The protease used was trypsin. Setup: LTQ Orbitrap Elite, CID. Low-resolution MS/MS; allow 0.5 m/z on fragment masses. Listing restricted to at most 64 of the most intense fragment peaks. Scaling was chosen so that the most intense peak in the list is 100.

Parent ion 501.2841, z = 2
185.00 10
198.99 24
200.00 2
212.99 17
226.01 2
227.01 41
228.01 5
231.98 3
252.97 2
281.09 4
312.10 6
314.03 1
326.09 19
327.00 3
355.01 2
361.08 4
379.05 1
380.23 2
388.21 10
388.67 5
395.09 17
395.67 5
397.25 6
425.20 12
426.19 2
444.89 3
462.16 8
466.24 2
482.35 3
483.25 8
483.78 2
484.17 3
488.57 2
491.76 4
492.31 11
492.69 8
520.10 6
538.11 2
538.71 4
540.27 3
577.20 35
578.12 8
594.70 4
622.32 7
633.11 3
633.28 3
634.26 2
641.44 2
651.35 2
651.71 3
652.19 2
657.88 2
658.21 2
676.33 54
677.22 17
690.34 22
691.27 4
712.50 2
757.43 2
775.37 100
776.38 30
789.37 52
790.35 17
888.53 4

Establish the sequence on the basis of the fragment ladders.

For the precursor at m/z 501.2841 in charge state 2+, the neutral mass is 1000.554 Da.

y series, C-terminal residue first, counted from water plus a proton (19.018):
y2 231.98: +212.96 = a gap (could be G + R, or N + V, in either order)
y3 361.08: +129.10 = E
y4 462.16: +101.08 = T
y5 577.20: +115.04 = D
y6 676.33: +99.13 = V
y7 775.37: +99.04 = V
y8 888.53: +113.16 = L/I
Interval from the last y ion to the full peptide (MH+): 113.03 = L/I

b series, read from the N-terminus, starting from a proton (1.007):
b2 227.01: +226.00 = a gap (could be E + P, or L/I + L/I, in either order)
b3 326.09: +99.08 = V
b4 425.20: +99.11 = V
b5 540.27: +115.07 = D

From these steps alone: LLVVDTE(212.96 Da). Mass does not tell L from I, so L stands for either.

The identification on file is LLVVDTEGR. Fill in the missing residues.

GR weighs 213.123, for the gap of 212.96.
The peptide's calculated mass is 1000.555 Da.

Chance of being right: 0.99
Fragment annotation:
y2: 231.98
y3: 361.08
y4: 462.16
y5: 577.20
y6: 676.33
y7: 775.37
y7²⁺: 388.21
y8: 888.53
b2: 227.01
b3: 326.09
b4: 425.20
b5: 540.27
y6-H2O: 658.21
y7-H2O: 757.43
a2: 198.99
a4: 397.25
parent-H2O²⁺: 492.31
b4 isotope: 426.19
y5 isotope: 578.12
y6 isotope: 677.22
y7 isotope: 776.38